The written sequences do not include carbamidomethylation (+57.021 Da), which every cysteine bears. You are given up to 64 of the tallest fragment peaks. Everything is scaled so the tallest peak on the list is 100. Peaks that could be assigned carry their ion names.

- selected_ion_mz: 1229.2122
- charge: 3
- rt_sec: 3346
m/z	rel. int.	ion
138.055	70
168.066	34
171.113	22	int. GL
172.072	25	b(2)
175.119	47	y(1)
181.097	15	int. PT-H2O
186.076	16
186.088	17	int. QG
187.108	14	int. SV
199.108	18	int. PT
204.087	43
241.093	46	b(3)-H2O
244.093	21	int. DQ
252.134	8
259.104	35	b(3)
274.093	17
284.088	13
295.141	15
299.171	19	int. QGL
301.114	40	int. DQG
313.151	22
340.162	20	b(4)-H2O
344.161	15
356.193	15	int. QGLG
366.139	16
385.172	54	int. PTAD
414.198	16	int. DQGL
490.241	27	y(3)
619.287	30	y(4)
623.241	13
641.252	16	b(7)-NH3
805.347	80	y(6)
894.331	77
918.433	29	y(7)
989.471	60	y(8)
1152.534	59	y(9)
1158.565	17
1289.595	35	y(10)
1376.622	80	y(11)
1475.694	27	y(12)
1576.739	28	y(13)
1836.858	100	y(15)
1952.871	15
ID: GNSVDQGLGQPTADSCFDPYTVSHYAIGEEWER
Confidence: good
Modified residues: only the fixed ones
Elemental formula: C159H229N43O57S
Mass error: +2.3 ppm
Source protein: Fibronectin (FN1, Q28377)
Location: 2282-2314
Organism: Equus caballus
Termini: one end was not made by the enzyme

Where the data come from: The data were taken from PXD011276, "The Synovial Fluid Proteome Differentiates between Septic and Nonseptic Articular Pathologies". Species of origin: Equus caballus. Sample details: material: synovial fluid; health: osteoarthritis; extract: ProteoMiner low-abundance protein enrichment, on-bead tryptic digest. Proteolysis: trypsin. The instrument was Q Exactive.